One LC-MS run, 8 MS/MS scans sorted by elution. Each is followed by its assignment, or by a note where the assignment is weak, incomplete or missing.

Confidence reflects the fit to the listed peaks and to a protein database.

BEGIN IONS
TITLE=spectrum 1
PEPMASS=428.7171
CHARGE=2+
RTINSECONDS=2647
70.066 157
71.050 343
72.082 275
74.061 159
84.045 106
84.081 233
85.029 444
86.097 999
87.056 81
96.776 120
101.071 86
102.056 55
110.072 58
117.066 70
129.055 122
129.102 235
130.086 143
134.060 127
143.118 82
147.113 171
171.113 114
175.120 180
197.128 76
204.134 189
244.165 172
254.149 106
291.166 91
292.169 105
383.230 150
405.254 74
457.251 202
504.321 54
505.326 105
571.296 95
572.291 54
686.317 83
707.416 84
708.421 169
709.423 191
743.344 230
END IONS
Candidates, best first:
- LGN(deam)NGPQR - fair
- LGNN(deam)GPQR - speculative
Too few site-determining ions to place the modification firmly.
Marked peaks for the first candidate: [(86.097, "imm L/I"), (743.344, "y7"), (457.251, "y4"), (175.120, "y1"), (70.066, "imm P"), (171.113, "b2"), (84.045, "imm Q-NH3"), (571.296, "y5"), (101.071, "imm Q"), (686.317, "y6"), (143.118, "a2"), (87.056, "imm N")]

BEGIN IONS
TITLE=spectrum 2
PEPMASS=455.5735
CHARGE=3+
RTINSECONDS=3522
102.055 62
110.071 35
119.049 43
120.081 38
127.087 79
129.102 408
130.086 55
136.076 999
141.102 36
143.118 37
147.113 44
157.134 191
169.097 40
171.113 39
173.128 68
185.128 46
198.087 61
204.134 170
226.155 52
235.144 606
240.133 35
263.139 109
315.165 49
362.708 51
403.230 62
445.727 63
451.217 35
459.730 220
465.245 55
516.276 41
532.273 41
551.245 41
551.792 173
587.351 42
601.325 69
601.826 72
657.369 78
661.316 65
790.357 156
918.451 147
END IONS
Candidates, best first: no reliable match

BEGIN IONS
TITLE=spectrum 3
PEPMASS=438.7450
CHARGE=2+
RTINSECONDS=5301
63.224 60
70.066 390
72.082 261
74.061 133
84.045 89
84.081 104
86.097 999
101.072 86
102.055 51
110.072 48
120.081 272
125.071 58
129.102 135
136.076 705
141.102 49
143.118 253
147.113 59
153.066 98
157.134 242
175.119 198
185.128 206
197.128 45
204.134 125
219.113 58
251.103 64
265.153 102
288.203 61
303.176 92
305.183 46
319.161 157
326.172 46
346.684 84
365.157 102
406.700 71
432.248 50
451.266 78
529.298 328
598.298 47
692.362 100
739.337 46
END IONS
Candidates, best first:
- LAYPID(cam)K - fair
Marked peaks: [(86.097, "imm L/I"), (136.076, "imm Y"), (70.066, "imm P"), (529.298, "y4"), (157.134, "a2"), (185.128, "b2"), (319.161, "y2"), (129.102, "y1-H2O"), (84.081, "imm K-NH3"), (265.153, "y4++"), (692.362, "y5"), (346.684, "y5++"), (147.113, "y1"), (432.248, "y3")]

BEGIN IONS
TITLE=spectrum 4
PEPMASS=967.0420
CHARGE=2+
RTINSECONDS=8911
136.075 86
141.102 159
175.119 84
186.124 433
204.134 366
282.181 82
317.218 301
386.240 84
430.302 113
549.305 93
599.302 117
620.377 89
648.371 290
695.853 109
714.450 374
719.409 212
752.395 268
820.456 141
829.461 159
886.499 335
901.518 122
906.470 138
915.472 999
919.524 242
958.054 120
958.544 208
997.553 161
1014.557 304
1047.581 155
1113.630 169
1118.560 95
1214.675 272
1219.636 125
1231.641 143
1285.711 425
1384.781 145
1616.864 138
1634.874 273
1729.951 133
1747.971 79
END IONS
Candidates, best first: no confident match

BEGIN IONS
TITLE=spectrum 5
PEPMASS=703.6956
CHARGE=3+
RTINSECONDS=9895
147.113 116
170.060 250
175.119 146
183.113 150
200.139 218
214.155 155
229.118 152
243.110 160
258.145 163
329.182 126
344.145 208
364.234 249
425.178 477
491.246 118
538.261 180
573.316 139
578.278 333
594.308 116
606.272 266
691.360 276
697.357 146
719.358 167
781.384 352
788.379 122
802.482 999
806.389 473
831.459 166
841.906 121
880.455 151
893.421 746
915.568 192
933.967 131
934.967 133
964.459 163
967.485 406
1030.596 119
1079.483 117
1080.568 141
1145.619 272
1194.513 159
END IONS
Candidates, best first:
- LLHPELVIDDASSLS(fo)DTQK - tentative
- LLHPELVIDDASS(fo)LSDTQK - speculative
Too few site-determining ions to place the modification firmly.
Marked peaks for the first candidate: [(802.482, "b7"), (893.421, "y8"), (806.389, "y7"), (1145.619, "b10"), (606.272, "y5"), (364.234, "b3"), (344.145, "IDD internal"), (915.568, "b8"), (719.358, "y6"), (964.459, "y9"), (258.145, "y2-NH3"), (1194.513, "y11"), (229.118, "ID internal"), (573.316, "b10++"), (788.379, "y7-H2O"), (1030.596, "b9"), (491.246, "y4"), (1079.483, "y10"), (147.113, "y1")]

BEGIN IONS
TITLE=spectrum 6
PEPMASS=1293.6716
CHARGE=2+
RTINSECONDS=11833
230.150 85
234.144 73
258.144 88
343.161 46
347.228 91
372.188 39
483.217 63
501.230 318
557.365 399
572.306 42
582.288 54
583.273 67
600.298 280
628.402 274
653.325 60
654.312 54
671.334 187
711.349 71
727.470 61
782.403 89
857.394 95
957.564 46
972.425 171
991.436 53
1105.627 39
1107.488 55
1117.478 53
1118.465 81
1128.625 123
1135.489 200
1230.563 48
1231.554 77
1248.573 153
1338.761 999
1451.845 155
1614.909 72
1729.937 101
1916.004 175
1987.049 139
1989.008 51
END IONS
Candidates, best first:
- (cam)-SLGGEVAGEDYLPLGNTEVAPIISK - speculative
- SLGGE(cam)VAGEDYLPLGNTEVAPIISK - speculative
Too few site-determining ions to place the modification firmly.
Marked peaks for the first candidate: [(1338.761, "y13"), (557.365, "y5"), (501.230, "b5"), (600.298, "b6"), (628.402, "y6"), (1135.489, "b11"), (671.334, "b7"), (1916.004, "y18"), (972.425, "b10"), (1451.845, "y14"), (1248.573, "b12"), (1987.049, "y19"), (1128.625, "y11"), (1729.937, "y16"), (857.394, "b9"), (347.228, "y3"), (258.144, "b2"), (230.150, "a2"), (234.144, "y2"), (1614.909, "y15"), (483.217, "b5-H2O"), (727.470, "y7"), (653.325, "b7-H2O"), (1107.488, "a11"), (582.288, "b6-H2O"), (1117.478, "b11-H2O"), (1230.563, "b12-H2O"), (957.564, "y9"), (343.161, "GGEV internal"), (572.306, "a6"), (372.188, "b4")]

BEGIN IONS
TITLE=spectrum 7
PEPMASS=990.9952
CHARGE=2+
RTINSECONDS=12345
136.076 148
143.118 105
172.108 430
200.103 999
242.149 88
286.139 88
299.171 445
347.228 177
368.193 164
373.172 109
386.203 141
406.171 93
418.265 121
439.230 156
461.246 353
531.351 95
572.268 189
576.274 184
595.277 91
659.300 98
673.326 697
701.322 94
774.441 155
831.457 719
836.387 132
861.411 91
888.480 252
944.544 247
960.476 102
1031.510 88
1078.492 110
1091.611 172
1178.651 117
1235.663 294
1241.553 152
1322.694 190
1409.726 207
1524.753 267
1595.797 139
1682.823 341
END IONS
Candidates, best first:
- (cam)-AAVSADSSGSFIGGGELASLK - fair
Marked peaks: [(200.103, "b2"), (831.457, "y9"), (299.171, "b3"), (172.108, "a2"), (1682.823, "y18"), (1235.663, "y13"), (1524.753, "y16"), (944.544, "y10"), (1409.726, "y15"), (1322.694, "y14"), (572.268, "b6"), (347.228, "y3"), (1091.611, "y11"), (368.193, "b4-H2O"), (439.230, "b5-H2O"), (774.441, "y8"), (386.203, "b4"), (1595.797, "y17"), (418.265, "y4"), (1178.651, "y12"), (373.172, "VSAD internal"), (659.300, "b7"), (531.351, "y5")]

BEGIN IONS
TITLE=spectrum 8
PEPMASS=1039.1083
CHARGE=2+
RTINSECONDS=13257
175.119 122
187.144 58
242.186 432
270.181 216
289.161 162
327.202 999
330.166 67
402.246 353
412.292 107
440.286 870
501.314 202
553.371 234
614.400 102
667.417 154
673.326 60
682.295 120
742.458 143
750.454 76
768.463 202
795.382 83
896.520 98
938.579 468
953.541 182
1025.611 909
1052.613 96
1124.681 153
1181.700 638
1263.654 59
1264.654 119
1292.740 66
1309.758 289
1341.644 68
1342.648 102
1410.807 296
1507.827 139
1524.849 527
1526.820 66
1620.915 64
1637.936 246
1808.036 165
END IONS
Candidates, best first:
- (cam)-VIGLLNTQGVSPVQLVLNR - fair
Marked peaks: [(327.202, "b3"), (1025.611, "y9"), (440.286, "b4"), (1181.700, "y11"), (1524.849, "y14"), (938.579, "y8"), (242.186, "a2"), (402.246, "y3"), (1410.807, "y13"), (1309.758, "y12"), (1637.936, "y15"), (553.371, "b5"), (270.181, "b2"), (501.314, "y4"), (768.463, "b7"), (953.541, "b9"), (1808.036, "y17"), (289.161, "y2"), (667.417, "b6"), (1124.681, "y10"), (742.458, "y6"), (1507.827, "y14-NH3"), (175.119, "y1"), (412.292, "a4"), (614.400, "y5"), (896.520, "b8"), (1052.613, "b10"), (750.454, "b7-H2O"), (1292.740, "y12-NH3"), (1620.915, "y15-NH3")]

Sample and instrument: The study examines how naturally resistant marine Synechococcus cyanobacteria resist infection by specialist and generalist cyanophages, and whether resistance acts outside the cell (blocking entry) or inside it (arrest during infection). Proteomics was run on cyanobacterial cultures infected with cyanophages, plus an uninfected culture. The sample: organism: Synechococcus; treatment: cyanophage infection. The peptides result from digestion with trypsin. Instrument: Q Exactive; fragmentation: HCD.